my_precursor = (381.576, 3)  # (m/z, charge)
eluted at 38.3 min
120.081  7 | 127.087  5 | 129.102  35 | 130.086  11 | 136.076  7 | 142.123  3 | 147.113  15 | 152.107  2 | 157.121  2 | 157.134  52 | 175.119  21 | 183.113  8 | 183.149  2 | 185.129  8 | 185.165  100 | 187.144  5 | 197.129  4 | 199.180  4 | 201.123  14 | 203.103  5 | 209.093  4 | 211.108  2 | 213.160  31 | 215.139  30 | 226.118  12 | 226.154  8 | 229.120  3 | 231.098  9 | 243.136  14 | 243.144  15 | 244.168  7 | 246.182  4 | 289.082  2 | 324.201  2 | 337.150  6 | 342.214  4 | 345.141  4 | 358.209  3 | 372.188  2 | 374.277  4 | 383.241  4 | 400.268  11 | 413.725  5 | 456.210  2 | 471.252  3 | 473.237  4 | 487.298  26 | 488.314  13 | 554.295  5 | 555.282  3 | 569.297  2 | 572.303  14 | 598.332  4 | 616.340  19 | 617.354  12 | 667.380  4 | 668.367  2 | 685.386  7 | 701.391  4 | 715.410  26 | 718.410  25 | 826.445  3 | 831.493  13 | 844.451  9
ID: VLVLTENKVK
Confidence in the match: confident, 99%
Close rivals: nothing close
Mods: none
Calculated mass: 1141.7071 Da
Intensity explained: 41%
Bonds covered: 8 of 9
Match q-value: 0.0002
Source protein: Ion-translocating oxidoreductase complex subunit B (rnfB, Q73LH0)
Species: Treponema denticola
Order not fixed by the main ion series: V1-L2
Peak labels: 129.102 y1-H2O, 130.086 y1-NH3, 147.113 y1, 185.165 a2, 213.160 b2, 246.182 y2, 342.214 NKV internal, 345.141 TEN internal, 372.188 ENK internal, 374.277 y3, 471.252 ENKV internal, 473.237 TENK internal, 488.314 y4, 617.354 y5, 718.410 y6, 831.493 y7
Probable co-eluting peptide: AILEVESPKR (3+), giving 175.119 y1, 185.129 b2, 400.268 y3, 487.298 y4, 616.340 y5, 715.410 y6, 844.451 y7

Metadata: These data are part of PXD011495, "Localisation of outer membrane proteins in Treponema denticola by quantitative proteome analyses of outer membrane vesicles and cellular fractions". The sample was sourced from Treponema denticola ATCC 35405. Conditions of this sample: strain: ATCC 35405. Peptides were generated by digestion with trypsin. Tandem mass spectra were obtained on Q Exactive.